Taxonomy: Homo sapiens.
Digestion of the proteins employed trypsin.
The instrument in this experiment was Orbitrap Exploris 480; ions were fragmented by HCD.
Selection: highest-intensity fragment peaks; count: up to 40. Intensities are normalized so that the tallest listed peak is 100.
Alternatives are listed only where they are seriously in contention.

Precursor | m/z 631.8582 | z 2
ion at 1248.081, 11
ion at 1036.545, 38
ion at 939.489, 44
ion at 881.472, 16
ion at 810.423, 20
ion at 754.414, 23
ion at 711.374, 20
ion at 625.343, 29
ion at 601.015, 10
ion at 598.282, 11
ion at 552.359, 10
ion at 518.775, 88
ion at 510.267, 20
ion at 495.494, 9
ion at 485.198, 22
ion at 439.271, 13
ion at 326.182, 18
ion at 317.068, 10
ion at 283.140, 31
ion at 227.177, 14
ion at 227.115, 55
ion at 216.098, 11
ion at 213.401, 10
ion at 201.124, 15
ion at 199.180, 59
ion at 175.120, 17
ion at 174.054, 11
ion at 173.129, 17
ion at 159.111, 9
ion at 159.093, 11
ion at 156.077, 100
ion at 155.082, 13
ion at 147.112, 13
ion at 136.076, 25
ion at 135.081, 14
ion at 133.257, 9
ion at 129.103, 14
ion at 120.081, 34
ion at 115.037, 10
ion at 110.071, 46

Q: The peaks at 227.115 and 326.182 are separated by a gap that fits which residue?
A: Taking the difference yields 99.067, in agreement with valine (V), residue mass 99.068.

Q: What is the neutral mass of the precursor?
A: The neutral mass is 1261.702 Da, from (m/z − 1.00728) × 2.

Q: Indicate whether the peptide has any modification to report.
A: No, none.

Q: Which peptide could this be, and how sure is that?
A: LLPGQSDLLVAH
Confidence in the match: 99%
Close rivals: none found

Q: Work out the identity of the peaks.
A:
- 156.077: y1
- 518.775: y10^2+
- 199.180: a2
- 227.115: y2
- 110.071: imm. H
- 939.489: y9
- 1036.545: y10
- 283.140: internal PGQ
- 754.414: y7
- 485.198: internal PGQSD
- 510.267: y10-NH3^2+
- 711.374: b7
- 326.182: y3
- 227.177: b2
- 439.271: y4
- 155.082: internal PG
- 216.098: internal QS
- 598.282: internal PGQSDL
- 552.359: y5

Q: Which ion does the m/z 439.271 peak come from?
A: m/z: 439.271 | Ion: y4 | Description: the last 4 residues (LVAH), charge 1+